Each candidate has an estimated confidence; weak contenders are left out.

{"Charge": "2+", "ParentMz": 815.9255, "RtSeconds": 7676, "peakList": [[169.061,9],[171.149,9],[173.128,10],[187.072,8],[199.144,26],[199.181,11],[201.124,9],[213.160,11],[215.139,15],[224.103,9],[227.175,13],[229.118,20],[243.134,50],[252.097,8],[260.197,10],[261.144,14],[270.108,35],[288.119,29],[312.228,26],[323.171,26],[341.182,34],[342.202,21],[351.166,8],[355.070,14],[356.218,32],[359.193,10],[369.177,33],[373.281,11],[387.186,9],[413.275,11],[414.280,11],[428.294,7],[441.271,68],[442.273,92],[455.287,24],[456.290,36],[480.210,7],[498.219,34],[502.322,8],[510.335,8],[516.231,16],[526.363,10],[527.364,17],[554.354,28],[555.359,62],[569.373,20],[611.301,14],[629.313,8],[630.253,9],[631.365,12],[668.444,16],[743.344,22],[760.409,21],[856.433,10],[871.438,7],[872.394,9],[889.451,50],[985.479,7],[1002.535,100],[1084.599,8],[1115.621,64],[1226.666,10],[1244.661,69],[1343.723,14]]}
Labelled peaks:
mz,ion
260.197,y2 +LK
373.281,y3 +L
502.322,y4 +E
631.365,y5 +E
760.409,y6 +E
889.451,y7 +E
1002.535,y8 +I
1115.621,y9 +I
1244.661,y10 +E
1343.723,y11 +V
187.072,b2 +EG
288.119,b3 +T
387.186,b4 +V
516.231,b5 +E
629.313,b6 +I
871.438,b8 +IE
169.061,b2-H2O
270.108,b3-H2O
369.177,b4-H2O
498.219,b5-H2O
611.301,b6-H2O
359.193,a4
342.202,internal VEI
356.218,internal EII
455.287,internal VEII
Matches:
#1 EGTVEIIEEEELLK | 99%
PTMs: none
Share of listed intensity explained: 45%
Bonds covered: 11 of 13
Source protein: Tyrosine--tRNA ligase (tyrS, O67632)
Precursor neutral mass: 1629.836 Da

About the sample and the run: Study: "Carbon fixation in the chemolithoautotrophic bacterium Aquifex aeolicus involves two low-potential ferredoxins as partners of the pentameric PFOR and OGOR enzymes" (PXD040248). Organism: Aquifex aeolicus. Protein digestion was performed with trypsin. These are HCD spectra acquired on Q Exactive.